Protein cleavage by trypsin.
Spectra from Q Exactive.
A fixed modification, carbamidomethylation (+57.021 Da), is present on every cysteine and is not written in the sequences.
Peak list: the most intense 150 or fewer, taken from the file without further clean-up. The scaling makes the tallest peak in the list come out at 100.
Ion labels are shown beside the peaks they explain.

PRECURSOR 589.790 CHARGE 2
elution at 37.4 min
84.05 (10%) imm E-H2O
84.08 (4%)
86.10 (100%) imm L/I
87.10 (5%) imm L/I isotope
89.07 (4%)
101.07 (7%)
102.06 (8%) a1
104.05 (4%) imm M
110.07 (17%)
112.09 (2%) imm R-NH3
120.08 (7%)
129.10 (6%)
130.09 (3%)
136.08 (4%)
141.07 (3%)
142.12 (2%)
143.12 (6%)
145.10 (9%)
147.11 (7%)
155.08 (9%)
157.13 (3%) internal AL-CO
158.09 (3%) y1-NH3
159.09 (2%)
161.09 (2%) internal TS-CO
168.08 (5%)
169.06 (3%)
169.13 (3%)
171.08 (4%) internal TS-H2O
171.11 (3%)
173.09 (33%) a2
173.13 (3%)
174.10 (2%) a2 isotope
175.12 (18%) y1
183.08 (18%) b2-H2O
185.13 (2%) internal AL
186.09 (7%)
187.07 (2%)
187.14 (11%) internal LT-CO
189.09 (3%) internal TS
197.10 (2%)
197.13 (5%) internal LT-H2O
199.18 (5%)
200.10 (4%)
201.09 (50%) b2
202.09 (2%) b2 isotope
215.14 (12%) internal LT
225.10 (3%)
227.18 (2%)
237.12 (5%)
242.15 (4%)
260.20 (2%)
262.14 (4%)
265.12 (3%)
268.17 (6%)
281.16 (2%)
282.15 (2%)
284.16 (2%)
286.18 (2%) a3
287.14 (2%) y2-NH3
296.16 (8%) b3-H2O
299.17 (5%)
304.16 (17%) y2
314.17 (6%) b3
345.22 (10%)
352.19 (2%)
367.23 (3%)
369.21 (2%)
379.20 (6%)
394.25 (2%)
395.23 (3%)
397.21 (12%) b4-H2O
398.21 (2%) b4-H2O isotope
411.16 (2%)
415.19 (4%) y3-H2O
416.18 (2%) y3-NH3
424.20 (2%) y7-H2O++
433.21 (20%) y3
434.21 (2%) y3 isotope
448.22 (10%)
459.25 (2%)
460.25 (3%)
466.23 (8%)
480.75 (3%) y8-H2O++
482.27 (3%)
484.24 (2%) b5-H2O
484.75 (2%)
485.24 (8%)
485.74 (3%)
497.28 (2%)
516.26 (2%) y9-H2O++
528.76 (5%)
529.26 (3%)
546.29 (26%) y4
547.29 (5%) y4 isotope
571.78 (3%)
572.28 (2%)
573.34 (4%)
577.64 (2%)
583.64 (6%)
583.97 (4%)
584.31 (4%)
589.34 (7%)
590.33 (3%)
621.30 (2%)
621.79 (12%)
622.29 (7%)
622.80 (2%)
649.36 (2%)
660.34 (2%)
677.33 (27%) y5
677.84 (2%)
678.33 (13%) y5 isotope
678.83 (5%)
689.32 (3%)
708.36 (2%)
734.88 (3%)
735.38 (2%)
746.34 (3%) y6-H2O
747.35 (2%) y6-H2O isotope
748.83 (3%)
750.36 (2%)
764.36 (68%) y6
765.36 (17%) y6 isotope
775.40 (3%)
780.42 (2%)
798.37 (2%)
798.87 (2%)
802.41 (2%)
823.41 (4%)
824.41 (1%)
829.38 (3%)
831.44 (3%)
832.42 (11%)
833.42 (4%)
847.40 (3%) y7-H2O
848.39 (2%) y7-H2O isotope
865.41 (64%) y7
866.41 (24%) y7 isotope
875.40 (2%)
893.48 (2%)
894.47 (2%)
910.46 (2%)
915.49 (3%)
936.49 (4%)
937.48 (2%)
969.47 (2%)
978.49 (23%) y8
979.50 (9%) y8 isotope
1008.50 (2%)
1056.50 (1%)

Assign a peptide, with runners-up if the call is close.
EALTSMIEER, 99%